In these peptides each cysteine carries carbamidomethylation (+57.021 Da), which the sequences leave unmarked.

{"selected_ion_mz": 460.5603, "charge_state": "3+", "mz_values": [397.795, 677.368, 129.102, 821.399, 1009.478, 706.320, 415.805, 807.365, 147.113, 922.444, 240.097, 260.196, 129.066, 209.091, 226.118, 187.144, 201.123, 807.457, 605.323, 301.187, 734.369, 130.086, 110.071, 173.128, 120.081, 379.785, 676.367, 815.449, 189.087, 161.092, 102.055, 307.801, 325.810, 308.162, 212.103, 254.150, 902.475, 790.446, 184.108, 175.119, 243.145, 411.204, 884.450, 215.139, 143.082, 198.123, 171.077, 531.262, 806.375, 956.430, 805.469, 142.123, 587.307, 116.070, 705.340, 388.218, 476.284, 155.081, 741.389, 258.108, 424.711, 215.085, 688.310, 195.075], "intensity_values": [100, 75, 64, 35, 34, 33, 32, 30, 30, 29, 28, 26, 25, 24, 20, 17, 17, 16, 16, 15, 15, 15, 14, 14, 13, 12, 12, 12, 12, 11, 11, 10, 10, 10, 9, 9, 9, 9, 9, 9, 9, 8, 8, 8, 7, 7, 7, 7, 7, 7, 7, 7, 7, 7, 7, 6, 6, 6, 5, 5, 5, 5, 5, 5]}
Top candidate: EQLSTSEENSKK, 99%
Explained intensity: 29%
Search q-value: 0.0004
Protein's organism: Bos taurus
Precursor neutral mass: 1378.659 Da
Order taken from the database: E1-Q2, N9-K11
Annotation: 147.113 [y(1)], 476.284 [y(4)], 605.323 [y(5)], 734.369 [y(6)], 821.399 [y(7)], 411.204 [y(7)^2], 922.444 [y(8)], 1009.478 [y(9)], 258.108 [b(2)], 129.102 [y(1)-18], 130.086 [y(1)-17], 587.307 [y(5)-18], 240.097 [b(2)-18], 102.055 [a(1)]

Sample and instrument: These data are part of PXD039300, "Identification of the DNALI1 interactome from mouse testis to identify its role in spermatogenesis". The sample was sourced from Mus musculus. Experimental condition: material: testis; genotype: wild type; treatment: anti-DNALI1 immunoprecipitation; extract: anti-DNALI1 immunoprecipitate; method: Orbitrap Fusion HCD DDA. Cleaved with trypsin. Fragments with a clear isotope pattern were recalculated as singly charged ions.